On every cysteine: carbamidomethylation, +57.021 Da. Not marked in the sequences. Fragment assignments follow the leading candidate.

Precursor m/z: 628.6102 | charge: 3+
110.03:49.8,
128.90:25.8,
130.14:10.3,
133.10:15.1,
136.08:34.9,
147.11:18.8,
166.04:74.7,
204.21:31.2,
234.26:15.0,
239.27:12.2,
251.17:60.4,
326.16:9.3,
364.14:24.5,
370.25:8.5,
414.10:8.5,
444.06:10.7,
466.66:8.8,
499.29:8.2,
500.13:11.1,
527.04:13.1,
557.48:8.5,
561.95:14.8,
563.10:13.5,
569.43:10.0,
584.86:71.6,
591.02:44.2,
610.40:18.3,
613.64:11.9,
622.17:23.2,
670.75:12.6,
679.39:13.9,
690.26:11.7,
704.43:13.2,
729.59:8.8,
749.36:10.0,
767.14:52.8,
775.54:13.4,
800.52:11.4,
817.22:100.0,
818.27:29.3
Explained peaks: 110.03 (immonium H), 136.08 (immonium Y), 147.11 (y1+), 204.21 (y2+), 251.17 (b2+), 364.14 (y3+), 591.02 (y14+++), 679.39 (b11++), 767.14 (y12++), 817.22 (y13++)
Proposed sequence: IHTGERPYECNYCGK (prob. 99%)
Molecular formula: C79H118N24O26S2; Monoisotopic mass: 1882.8091 Da; Intensity explained: 46%; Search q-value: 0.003; Order not fixed by the main ion series: G4-N11

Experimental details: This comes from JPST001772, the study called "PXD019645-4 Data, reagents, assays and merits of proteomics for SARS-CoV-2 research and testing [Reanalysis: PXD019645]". The digesting enzyme was trypsin. Measurements were performed with Orbitrap Fusion Lumos as the instrument. The fragment scans are low resolution (about ±0.5 m/z).